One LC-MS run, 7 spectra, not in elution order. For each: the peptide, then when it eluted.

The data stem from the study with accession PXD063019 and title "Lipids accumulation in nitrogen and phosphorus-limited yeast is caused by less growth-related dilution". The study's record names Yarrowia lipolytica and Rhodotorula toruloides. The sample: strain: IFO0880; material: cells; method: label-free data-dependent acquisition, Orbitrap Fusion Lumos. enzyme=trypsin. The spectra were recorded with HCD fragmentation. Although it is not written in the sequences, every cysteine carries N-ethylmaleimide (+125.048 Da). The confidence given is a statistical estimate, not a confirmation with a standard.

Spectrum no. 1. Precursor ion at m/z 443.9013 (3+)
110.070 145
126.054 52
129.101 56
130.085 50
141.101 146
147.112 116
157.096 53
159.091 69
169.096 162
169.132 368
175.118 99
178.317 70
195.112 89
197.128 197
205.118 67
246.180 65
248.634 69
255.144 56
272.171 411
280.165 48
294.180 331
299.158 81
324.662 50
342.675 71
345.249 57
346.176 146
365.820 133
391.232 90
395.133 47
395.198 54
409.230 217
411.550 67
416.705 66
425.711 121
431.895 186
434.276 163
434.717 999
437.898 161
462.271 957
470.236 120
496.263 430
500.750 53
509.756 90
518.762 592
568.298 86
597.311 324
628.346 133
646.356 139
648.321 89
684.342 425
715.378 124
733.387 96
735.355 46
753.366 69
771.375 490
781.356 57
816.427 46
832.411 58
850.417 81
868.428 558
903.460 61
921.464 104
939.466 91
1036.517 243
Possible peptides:
1. PPVPAPSSTSHPR: 99%
What each peak is: H immonium at 110.070, internal PA-CO at 141.101, internal PA at 169.096, internal PV-CO at 169.132, y1 at 175.118, b2 at 195.112, internal PV at 197.128, y3++ at 205.118, y4++ at 248.634, y2-NH3 at 255.144, y2 at 272.171, b3 at 294.180, y5++ at 299.158, y6++ at 342.675, y10+++ at 346.176, b4 at 391.232, y3 at 409.230, y12+++ at 411.550, y8-H2O++ at 425.711, a5 at 434.276, y8++ at 434.717, parent-H2O+++ at 437.898, b5 at 462.271, y9++ at 470.236, y4 at 496.263, y10-H2O++ at 509.756, y10++ at 518.762, y11++ at 568.298, y5 at 597.311, b7-H2O at 628.346, b7 at 646.356, y6 at 684.342, b8-H2O at 715.378, b8 at 733.387, y7-H2O at 753.366, y7 at 771.375, b9-H2O at 816.427, y8-H2O at 850.417, y8 at 868.428, b10-H2O at 903.460, b10 at 921.464, y9 at 939.466, y10 at 1036.517
RT: 39.4 min

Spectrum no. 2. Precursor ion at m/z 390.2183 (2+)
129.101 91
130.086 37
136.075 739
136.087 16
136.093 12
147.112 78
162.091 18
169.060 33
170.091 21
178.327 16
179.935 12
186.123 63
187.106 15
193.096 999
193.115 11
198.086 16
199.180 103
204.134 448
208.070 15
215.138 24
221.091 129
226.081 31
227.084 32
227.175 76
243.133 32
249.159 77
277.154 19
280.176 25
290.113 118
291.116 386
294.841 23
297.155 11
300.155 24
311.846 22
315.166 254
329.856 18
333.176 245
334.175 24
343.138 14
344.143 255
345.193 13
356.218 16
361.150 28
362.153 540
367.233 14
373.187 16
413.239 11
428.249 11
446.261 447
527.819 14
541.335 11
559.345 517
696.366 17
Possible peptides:
1. GYILEGK: 99%
What each peak is: y1-H2O at 129.101, y1-NH3 at 130.086, Y immonium at 136.075, y1 at 147.112, y2-H2O at 186.123, y2-NH3 at 187.106, a2 at 193.096, internal IL-CO at 199.180, y2 at 204.134, internal LE-CO at 215.138, b2 at 221.091, internal IL at 227.175, internal LE at 243.133, internal YI-CO at 249.159, internal YI at 277.154, y5++ at 280.176, internal LEG at 300.155, y3-H2O at 315.166, y3 at 333.176, b3 at 334.175, internal ILE at 356.218, internal ILEG at 413.239, y4-H2O at 428.249, y4 at 446.261, y5-H2O at 541.335, y5 at 559.345
RT: 37.8 min

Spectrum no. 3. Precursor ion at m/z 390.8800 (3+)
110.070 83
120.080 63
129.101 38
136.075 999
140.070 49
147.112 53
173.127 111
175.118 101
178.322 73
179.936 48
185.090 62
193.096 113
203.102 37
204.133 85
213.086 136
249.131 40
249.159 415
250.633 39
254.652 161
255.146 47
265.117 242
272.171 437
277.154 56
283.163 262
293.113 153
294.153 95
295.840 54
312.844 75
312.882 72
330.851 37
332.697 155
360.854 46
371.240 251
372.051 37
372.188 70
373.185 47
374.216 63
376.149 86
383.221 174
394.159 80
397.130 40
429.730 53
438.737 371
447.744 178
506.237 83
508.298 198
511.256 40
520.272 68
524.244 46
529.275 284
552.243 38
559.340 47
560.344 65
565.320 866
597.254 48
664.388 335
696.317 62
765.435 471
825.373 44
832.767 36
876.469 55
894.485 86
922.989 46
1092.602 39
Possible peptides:
1. LYETVGHVPR: 99%
What each peak is: H immonium at 110.070, Y immonium at 136.075, y1 at 175.118, a2 at 249.159, y4++ at 254.652, y2-NH3 at 255.146, internal YE-CO at 265.117, y2 at 272.171, b2 at 277.154, y5++ at 283.163, internal YE at 293.113, internal VGH at 294.153, y6++ at 332.697, y3 at 371.240, y7-H2O++ at 374.216, internal YET-H2O at 376.149, y7++ at 383.221, internal YET at 394.159, y8-H2O++ at 438.737, y8++ at 447.744, y4 at 508.298, y9-H2O++ at 520.272, y9++ at 529.275, y5 at 565.320, y6 at 664.388, y7 at 765.435, y8-H2O at 876.469, y8 at 894.485
RT: 38.4 min

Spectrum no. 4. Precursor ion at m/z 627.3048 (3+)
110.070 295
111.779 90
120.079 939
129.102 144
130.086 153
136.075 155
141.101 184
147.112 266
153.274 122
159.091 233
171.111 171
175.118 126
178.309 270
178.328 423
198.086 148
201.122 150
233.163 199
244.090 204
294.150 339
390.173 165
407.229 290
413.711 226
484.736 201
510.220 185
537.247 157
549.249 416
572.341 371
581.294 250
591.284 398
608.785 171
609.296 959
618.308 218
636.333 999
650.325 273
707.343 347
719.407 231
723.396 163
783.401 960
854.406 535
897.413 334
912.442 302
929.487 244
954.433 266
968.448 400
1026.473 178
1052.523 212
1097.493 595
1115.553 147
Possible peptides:
1. AN(+0.98)GGHVLGFNEFTQLM(+15.99)K: 95%
What each peak is: H immonium at 110.070, F immonium at 120.079, y1-H2O at 129.102, y1-NH3 at 130.086, y1 at 147.112, internal LG at 171.111, b3 at 244.090, y2 at 294.150, y3 at 407.229, b10++ at 484.736, b6 at 537.247, b11++ at 549.249, y5 at 636.333, b7 at 650.325, b8 at 707.343, y6-CH4SO at 719.407, y6 at 783.401, b9 at 854.406, y7 at 912.442, b10 at 968.448, y8 at 1026.473, b11 at 1097.493
RT: 68.8 min

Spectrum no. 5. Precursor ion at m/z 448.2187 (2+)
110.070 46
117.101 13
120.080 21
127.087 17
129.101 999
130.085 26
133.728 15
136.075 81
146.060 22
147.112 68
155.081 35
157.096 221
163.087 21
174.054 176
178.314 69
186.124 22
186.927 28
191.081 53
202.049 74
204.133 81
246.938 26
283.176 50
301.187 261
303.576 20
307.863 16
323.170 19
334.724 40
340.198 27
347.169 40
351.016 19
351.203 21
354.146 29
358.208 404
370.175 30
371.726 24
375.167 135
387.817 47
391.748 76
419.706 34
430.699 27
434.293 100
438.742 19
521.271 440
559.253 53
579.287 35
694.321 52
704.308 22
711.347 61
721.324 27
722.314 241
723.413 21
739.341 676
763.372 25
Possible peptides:
1. GVW(+31.99)YGPGK: 90%
What each peak is: internal GP-CO at 127.087, a2 at 129.101, y1-NH3 at 130.085, Y immonium at 136.075, y1 at 147.112, internal GP at 155.081, b2 at 157.096, y2-H2O at 186.124, y2 at 204.133, y3-H2O at 283.176, y3 at 301.187, y4-H2O at 340.198, a3 at 347.169, y4 at 358.208, y6++ at 370.175, b3 at 375.167, y7++ at 419.706, y5 at 521.271, y6-NH3 at 722.314, y6 at 739.341
RT: 32.2 min

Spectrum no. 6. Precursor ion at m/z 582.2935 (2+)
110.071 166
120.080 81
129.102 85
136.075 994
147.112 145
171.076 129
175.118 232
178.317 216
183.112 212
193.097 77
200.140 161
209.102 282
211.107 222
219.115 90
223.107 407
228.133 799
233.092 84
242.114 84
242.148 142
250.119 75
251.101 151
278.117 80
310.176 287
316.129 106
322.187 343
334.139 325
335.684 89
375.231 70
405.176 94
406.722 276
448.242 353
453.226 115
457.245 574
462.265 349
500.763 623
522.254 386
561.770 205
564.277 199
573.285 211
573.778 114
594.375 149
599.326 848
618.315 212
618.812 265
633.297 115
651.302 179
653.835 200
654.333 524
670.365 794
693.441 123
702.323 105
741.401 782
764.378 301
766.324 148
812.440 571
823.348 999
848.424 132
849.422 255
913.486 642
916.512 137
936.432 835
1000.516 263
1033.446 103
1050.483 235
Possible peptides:
1. YSTAAAHSLSR: 99%
What each peak is: H immonium at 110.071, Y immonium at 136.075, y1 at 175.118, internal AH at 209.102, a2 at 223.107, b2-H2O at 233.092, b2 at 251.101, b3-H2O at 334.139, y6++ at 335.684, y3 at 375.231, b4-H2O at 405.176, y8++ at 406.722, y9-H2O++ at 448.242, y9++ at 457.245, y4 at 462.265, y10++ at 500.763, parent-H2O++ at 573.285, parent-NH3++ at 573.778, y5 at 599.326, y6 at 670.365, b7 at 702.323, y7 at 741.401, y8 at 812.440, y9 at 913.486, y10 at 1000.516
RT: 49.5 min

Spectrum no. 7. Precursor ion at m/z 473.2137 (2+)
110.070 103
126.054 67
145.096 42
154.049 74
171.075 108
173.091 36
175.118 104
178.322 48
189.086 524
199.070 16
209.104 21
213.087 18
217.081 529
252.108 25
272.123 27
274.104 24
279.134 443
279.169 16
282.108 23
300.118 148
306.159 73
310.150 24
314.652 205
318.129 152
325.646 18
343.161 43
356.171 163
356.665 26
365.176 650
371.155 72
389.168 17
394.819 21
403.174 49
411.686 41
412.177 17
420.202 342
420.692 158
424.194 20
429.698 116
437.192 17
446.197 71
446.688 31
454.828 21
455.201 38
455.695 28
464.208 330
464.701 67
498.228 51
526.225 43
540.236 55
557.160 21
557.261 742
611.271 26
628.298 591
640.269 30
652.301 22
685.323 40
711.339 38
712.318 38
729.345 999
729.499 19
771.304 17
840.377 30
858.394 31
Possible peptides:
1. SETAHNMR: 99%
What each peak is: H immonium at 110.070, internal TA-CO at 145.096, internal TA at 173.091, y1 at 175.118, a2 at 189.086, b2-H2O at 199.070, internal AH at 209.104, b2 at 217.081, internal HN at 252.108, y4++ at 279.134, b3-H2O at 300.118, y2 at 306.159, internal TAH at 310.150, y5++ at 314.652, b3 at 318.129, y6-H2O++ at 356.171, y6-NH3++ at 356.665, y6++ at 365.176, b4-H2O at 371.155, b4 at 389.168, y3-NH3 at 403.174, y3 at 420.202, y7-H2O++ at 420.692, internal TAHN at 424.194, y7++ at 429.698, parent-H2O++ at 464.208, parent-NH3++ at 464.701, a5 at 498.228, b5 at 526.225, y4-NH3 at 540.236, y4 at 557.261, y5-NH3 at 611.271, y5 at 628.298, b6 at 640.269, y6-H2O at 711.339, y6-NH3 at 712.318, y6 at 729.345, b7 at 771.304, y7-H2O at 840.377, y7 at 858.394
RT: 21.4 min